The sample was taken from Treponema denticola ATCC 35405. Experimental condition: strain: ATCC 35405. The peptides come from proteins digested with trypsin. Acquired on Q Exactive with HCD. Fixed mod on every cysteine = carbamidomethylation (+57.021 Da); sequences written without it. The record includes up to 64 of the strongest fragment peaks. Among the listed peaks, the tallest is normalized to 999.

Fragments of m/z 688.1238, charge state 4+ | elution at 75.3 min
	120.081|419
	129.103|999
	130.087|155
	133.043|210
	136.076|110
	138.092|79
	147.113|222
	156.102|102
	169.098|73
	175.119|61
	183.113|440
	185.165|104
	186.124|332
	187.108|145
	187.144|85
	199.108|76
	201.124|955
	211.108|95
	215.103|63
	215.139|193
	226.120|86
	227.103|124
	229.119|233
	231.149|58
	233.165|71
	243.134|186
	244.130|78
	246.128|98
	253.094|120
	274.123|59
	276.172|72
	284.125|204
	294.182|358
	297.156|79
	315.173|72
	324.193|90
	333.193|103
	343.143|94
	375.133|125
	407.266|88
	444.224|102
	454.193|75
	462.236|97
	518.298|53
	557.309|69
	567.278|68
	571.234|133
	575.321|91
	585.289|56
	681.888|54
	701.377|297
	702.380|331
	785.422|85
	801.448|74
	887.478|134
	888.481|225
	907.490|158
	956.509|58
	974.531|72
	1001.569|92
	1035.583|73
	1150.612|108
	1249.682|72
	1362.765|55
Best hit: EVLEGKFPEGSTILVDKGENSLIFK, probability 0.90
Modifications: none | Elemental formula: C125H201N29O40 | Mass error: +2.7 ppm | Explained intensity: 48% | Backbone bonds with an ion: 9 of 24 | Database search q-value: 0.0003 | Source protein: Chaperone protein ClpB (clpB, Q73K92) | Position in protein: 833-857 | Protein's organism: Treponema denticola | Residues the ladder does not order: E1-V2, L3-I13, G18-L22
What each peak is: 129.103 y1-H2O, 201.124 a2, 120.081 imm F, 294.182 y2, 229.119 b2, 147.113 y1, 284.125 PEG internal, 907.490 y8, 130.087 y1-NH3, 1150.612 y10, 333.193 GKF internal, 462.236 EGKF internal, 211.108 b2-H2O, 324.193 b3-H2O, 407.266 y3, 785.422 b7-H2O, 1035.583 y9, 276.172 y2-H2O, 1249.682 y11, 585.289 PEGSTI internal, 1362.765 y12, 681.888 y12^2+, 518.298 y9^2+